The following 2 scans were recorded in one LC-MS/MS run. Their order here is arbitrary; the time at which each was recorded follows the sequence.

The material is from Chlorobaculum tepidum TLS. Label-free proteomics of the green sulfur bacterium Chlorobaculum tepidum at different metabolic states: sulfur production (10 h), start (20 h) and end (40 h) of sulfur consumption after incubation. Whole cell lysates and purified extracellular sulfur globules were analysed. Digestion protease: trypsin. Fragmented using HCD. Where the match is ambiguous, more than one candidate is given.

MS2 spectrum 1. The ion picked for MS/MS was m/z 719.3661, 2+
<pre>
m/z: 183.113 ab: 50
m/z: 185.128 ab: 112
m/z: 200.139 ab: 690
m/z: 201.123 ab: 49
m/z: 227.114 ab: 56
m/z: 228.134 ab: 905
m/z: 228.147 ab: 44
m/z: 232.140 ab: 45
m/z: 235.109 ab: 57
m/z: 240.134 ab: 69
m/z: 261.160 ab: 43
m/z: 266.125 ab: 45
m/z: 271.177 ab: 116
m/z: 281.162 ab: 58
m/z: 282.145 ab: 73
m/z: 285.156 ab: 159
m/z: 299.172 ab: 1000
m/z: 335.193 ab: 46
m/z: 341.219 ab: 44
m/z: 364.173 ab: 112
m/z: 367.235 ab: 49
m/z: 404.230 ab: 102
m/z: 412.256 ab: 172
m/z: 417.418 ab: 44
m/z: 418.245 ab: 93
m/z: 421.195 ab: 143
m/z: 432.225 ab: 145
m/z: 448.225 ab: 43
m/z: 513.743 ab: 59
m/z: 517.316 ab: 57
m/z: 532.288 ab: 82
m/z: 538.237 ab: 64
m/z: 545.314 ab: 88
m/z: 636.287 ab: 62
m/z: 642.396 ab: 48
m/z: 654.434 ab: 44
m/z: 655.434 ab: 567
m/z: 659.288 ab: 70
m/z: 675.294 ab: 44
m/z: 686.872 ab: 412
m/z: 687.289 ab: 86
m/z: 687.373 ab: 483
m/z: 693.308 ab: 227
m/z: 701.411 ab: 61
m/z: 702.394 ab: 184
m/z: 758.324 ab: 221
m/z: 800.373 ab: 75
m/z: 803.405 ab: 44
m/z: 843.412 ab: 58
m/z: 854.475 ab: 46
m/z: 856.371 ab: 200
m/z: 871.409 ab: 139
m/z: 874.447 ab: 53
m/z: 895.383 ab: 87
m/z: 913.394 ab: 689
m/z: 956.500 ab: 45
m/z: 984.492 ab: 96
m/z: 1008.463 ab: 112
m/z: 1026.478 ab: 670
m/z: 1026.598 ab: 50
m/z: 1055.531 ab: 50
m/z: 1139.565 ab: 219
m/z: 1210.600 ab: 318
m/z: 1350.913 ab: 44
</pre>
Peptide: NIAILGYGSQGHAH (near certain)
Ions assigned: internal IA 185.128, a2 200.139, y2 227.114, b2 228.134, internal GHA 266.125, a3 271.177, b3-H2O 281.162, b3-NH3 282.145, b3 299.172, y3 364.173, b4 412.256, y4 421.195, y10++ 513.743, y6 636.287, y7-H2O 675.294, y7 693.308, y8 856.371, y9-H2O 895.383, y9 913.394, y10-H2O 1008.463, y10 1026.478, y11 1139.565, y12 1210.600
Elution time: 94.3 minutes

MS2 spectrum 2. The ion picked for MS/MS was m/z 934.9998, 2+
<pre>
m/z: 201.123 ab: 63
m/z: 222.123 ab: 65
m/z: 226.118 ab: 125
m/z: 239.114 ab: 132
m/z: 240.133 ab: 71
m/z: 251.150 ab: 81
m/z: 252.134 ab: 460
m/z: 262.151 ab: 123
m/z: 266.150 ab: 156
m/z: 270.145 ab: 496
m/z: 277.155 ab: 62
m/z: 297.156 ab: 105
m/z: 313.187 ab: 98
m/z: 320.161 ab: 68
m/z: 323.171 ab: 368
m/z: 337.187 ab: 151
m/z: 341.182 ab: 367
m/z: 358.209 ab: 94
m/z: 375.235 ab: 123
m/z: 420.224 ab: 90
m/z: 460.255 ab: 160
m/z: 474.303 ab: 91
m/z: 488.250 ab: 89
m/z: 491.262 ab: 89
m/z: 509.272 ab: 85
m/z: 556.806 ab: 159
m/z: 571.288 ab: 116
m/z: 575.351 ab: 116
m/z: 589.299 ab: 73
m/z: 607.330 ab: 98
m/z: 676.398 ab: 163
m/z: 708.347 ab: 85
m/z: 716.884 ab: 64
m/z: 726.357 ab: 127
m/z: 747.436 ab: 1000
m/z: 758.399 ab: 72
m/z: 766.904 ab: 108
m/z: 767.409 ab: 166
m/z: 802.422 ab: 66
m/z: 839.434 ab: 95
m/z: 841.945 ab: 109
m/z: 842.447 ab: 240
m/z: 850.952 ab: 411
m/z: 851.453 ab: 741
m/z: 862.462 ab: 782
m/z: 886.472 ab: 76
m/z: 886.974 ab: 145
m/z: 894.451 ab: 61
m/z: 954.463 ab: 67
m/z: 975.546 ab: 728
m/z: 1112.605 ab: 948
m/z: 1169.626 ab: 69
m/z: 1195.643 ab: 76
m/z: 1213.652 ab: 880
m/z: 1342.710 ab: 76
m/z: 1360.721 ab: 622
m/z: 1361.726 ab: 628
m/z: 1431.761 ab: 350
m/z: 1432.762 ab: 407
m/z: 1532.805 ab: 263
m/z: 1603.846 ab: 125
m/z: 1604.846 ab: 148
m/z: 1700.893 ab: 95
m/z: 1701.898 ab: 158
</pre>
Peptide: PAPATAFTHLDATTVLSR (near certain)
Ions assigned: internal TV 201.123, internal TH 239.114, internal APA 240.133, internal HL 251.150, internal PAT-H2O 252.134, y2 262.151, b3 266.150, internal PAT 270.145, internal TAF 320.161, b4 337.187, internal APAT 341.182, y3-NH3 358.209, y3 375.235, b5-H2O 420.224, y4 474.303, internal PATAF 488.250, b6-H2O 491.262, b6 509.272, y10++ 556.806, y5 575.351, internal PATAFT 589.299, y11++ 607.330, y6 676.398, y7 747.436, y14-NH3++ 758.399, y14++ 766.904, y14++ isotope 767.409, y15++ 802.422, y16-H2O++ 841.945, y16++ 850.952, y16++ isotope 851.453, y8 862.462, y17++ 886.472, y17++ isotope 886.974, b9 894.451, y9 975.546, y10 1112.605, y11-H2O 1195.643, y11 1213.652, y12-H2O 1342.710, y12 1360.721, y12 isotope 1361.726, y13 1431.761, y13 isotope 1432.762, y14 1532.805, y15 1603.846, y15 isotope 1604.846, y16 1700.893, y16 isotope 1701.898
Elution time: 164.3 minutes